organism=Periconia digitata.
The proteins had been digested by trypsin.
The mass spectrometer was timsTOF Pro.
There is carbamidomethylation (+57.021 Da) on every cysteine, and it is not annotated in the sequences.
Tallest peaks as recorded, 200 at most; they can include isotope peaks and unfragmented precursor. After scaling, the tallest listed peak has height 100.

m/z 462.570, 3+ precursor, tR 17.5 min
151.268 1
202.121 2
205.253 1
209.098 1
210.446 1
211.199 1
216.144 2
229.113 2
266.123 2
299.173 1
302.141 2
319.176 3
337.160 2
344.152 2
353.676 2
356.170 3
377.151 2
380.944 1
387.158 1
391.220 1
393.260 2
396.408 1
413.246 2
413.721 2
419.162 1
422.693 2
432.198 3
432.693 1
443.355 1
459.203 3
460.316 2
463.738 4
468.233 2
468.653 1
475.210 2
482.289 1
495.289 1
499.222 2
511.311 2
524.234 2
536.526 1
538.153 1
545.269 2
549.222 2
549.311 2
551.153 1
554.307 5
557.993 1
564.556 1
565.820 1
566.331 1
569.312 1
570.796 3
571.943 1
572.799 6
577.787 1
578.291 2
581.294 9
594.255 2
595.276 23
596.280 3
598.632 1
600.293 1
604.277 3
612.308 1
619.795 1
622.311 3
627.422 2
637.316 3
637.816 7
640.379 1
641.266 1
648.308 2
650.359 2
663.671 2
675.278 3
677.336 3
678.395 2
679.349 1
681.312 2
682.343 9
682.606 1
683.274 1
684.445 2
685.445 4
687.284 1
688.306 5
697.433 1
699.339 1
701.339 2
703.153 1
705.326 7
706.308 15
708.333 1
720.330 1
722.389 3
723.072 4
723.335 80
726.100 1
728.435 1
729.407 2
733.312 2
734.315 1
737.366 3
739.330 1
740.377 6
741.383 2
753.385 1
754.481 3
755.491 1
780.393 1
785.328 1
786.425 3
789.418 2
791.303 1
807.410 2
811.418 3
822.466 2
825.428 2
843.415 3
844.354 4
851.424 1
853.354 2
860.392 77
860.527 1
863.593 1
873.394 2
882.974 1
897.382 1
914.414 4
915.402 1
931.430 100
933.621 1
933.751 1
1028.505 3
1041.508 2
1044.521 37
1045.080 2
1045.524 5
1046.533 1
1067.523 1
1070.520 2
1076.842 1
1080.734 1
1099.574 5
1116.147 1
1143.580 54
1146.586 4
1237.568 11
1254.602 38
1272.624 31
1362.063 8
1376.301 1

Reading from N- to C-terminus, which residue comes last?
Residue: arginine (R).

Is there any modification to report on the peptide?
Modifications to report: none.

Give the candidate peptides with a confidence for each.
1. IEVIAHQEFSGR (0.99)

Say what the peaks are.
mz,ion
931.430,y8
723.335,y6
860.392,y7
1143.580,y10
1254.602,y11-H2O
1044.521,y9
1272.624,y11
595.276,y5
706.308,y6-NH3
705.326,y6-H2O
1045.524,y9 isotope
596.280,y5 isotope
302.141,y3-NH3
337.160,internal AHQ
266.123,internal HQ
1046.533,y9 2nd isotope
577.787,b10++